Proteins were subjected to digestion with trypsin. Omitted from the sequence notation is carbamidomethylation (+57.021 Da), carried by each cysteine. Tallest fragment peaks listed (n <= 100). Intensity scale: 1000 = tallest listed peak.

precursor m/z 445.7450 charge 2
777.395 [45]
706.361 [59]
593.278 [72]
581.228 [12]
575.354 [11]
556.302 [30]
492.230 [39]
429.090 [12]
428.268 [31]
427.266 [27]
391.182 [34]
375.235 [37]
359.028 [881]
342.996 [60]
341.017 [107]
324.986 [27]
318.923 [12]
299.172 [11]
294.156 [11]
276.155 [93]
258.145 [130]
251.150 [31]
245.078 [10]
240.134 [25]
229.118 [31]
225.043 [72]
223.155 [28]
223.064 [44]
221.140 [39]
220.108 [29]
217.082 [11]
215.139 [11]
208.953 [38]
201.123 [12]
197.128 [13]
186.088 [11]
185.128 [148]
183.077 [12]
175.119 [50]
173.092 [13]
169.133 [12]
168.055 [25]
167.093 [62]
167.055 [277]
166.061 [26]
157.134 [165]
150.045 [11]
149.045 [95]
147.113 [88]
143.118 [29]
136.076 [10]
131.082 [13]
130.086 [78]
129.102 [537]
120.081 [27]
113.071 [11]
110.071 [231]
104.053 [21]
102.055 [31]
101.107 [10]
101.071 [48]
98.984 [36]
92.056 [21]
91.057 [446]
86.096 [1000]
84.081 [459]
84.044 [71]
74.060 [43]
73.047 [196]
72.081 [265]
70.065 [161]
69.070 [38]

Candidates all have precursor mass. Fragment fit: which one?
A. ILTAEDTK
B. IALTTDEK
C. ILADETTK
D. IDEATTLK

B, IALTTDEK.

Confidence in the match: 0.99
Peaks accounted for: y1 (147.113); y2 (276.155); y3 (391.182); y4 (492.230); y5 (593.278); y6 (706.361); y7 (777.395); b2 (185.128); y1-H2O (129.102); y1-NH3 (130.086); y2-H2O (258.145); a2 (157.134); imm(T) (74.060); imm(E-H2O) (84.044); imm(K-NH3) (84.081); imm(L/I) (86.096); imm(K) (101.107); imm(E) (102.055)